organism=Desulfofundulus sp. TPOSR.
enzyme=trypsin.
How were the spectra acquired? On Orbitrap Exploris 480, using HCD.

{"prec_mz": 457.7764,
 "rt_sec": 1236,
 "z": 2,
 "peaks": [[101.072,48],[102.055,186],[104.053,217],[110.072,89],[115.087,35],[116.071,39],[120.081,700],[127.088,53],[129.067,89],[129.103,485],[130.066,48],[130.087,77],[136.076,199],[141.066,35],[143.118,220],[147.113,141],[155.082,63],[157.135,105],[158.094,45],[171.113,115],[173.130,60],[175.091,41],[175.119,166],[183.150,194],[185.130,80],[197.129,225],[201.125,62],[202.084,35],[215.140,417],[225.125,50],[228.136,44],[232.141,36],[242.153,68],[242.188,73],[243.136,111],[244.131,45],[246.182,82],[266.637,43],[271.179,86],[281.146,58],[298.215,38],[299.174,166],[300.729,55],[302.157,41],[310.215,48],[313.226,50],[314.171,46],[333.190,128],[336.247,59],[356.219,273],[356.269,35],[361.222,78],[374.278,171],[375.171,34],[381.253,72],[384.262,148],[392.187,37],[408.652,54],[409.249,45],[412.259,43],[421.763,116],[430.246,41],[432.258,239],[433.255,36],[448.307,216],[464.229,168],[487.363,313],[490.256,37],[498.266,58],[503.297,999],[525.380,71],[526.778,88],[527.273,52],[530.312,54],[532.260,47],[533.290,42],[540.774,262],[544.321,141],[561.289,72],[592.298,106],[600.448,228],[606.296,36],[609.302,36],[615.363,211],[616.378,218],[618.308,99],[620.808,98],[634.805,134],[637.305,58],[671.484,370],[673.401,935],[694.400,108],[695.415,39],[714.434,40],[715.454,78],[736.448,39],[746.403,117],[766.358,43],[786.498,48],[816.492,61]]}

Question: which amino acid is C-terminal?
The residue is arginine (R).

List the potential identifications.
#1 AGLGIAAVSR (confidence 0.99)

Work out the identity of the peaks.
y1	175.119
y3	361.222
y4	432.258
y5	503.297
y6	616.378
y7	673.401
y8	786.498
b2	129.067
b3	242.153
b4	299.174
b5	412.259
y1-NH3	158.094
a2	101.072
a4	271.179
a5	384.262
internal GLG	228.136
Probably co-isolated: ELALIKVK, 2+, precursor 457.31. Ions: y1 147.113, b2 243.136, y2 246.182, b3 314.171, y3 374.278, y4 487.363, y5 600.448, y6 671.484